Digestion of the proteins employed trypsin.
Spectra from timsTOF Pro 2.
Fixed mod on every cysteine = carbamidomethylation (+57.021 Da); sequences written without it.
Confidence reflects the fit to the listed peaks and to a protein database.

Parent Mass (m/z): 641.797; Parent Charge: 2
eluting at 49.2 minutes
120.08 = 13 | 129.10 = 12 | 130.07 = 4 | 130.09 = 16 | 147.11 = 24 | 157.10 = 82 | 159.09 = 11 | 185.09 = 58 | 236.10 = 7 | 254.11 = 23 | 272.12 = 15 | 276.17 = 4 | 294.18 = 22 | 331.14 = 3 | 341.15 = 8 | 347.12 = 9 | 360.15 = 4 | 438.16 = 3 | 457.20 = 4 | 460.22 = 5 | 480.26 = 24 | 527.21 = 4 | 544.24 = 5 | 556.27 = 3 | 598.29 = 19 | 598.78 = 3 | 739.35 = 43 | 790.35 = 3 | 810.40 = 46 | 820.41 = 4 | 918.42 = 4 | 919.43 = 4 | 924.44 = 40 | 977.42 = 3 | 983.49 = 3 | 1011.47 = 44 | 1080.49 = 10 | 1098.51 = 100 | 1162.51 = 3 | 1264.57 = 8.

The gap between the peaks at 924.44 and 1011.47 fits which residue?
Subtraction gives 87.03, which matches the residue mass of serine (S) (87.03).

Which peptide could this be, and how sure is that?
SPSSNAVCWFK
Estimated probability: 0.99
Runners-up: none in contention

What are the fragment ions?
147.11 -> y(1), 294.18 -> y(2), 480.26 -> y(3), 739.35 -> y(5), 810.40 -> y(6), 924.44 -> y(7), 1011.47 -> y(8), 1098.51 -> y(9), 598.29 -> y(10)^2, 185.09 -> b(2), 272.12 -> b(3), 544.24 -> b(6), 129.10 -> y(1)-H2O, 130.09 -> y(1)-NH3, 276.17 -> y(2)-H2O, 1080.49 -> y(9)-H2O, 254.11 -> b(3)-H2O, 341.15 -> b(4)-H2O, 527.21 -> b(6)-NH3, 157.10 -> a(2), 331.14 -> int AVC, 347.12 -> int CW, 360.15 -> int SSNA, 457.20 -> int PSSNA, 120.08 -> F immonium, 159.09 -> W immonium

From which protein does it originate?
Uncharacterized protein (GSPATT00009132001, A0CPM3), residues 136 to 146; it is shared, with other genes numbering 2.

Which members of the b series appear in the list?
b2, b3 and b6.

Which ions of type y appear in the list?
y1, y2, y3, y5, y6, y7, y8, y9 and y10.

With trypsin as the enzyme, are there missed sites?
It has none.